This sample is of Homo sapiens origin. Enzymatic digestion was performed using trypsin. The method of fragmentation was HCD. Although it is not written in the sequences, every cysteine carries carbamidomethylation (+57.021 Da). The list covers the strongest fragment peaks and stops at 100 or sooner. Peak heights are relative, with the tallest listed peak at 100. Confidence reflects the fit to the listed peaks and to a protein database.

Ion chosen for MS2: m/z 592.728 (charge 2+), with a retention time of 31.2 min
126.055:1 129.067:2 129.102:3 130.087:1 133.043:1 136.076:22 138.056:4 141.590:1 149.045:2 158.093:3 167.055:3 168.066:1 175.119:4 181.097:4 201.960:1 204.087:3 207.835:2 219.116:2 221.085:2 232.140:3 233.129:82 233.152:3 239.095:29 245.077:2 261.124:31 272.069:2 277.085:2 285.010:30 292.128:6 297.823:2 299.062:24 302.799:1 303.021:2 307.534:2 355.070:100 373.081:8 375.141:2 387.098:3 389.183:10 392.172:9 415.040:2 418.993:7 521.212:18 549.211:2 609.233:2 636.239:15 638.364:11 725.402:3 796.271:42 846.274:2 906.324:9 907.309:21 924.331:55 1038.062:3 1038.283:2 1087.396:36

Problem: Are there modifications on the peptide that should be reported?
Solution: Nope.

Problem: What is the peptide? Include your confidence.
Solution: PYQCDECGR, 99%

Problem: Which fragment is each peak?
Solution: 133.043 imm(C(cam)), 136.076 imm(Y), 158.093 y1-NH3, 175.119 y1, 232.140 y2, 233.129 a2, 245.077 int. DE, 261.124 b2, 292.128 int. YQ, 375.141 y3-NH3, 389.183 b3, 392.172 y3, 521.212 y4, 549.211 b4, 636.239 y5, 796.271 y6, 906.324 y7-H2O, 907.309 y7-NH3, 924.331 y7, 1087.396 y8